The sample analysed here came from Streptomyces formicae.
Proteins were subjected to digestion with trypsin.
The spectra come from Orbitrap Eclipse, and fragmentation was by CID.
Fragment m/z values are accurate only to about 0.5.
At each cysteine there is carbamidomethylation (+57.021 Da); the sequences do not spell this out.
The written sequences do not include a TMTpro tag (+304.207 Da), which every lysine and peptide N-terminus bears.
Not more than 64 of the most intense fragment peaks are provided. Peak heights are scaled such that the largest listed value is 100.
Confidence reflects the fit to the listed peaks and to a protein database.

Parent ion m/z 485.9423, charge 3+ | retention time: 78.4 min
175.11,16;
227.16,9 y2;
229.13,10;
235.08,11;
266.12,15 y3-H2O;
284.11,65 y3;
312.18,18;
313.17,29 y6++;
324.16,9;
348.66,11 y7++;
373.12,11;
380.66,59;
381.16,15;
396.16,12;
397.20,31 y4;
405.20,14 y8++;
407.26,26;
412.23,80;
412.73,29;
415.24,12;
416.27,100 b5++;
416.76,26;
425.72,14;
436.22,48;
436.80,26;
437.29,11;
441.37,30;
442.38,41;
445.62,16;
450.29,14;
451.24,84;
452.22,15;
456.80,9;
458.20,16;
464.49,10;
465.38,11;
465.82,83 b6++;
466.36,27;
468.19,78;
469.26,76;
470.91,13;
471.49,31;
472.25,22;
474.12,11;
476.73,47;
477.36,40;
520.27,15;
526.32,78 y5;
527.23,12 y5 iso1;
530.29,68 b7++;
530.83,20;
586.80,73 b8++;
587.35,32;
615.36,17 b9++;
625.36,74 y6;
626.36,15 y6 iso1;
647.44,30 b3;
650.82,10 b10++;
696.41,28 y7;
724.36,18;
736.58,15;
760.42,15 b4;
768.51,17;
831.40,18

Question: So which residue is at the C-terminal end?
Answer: Histidine (H)

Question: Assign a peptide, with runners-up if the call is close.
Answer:
  NIDLAVELGAH - confident

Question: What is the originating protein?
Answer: Xylose isomerase (xylA, A0A291Q1V4), residues 122 to 132.

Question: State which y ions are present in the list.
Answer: y2, y3, y4, y5, y6, y7 and y8.

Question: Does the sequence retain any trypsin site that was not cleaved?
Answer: No missed cleavages.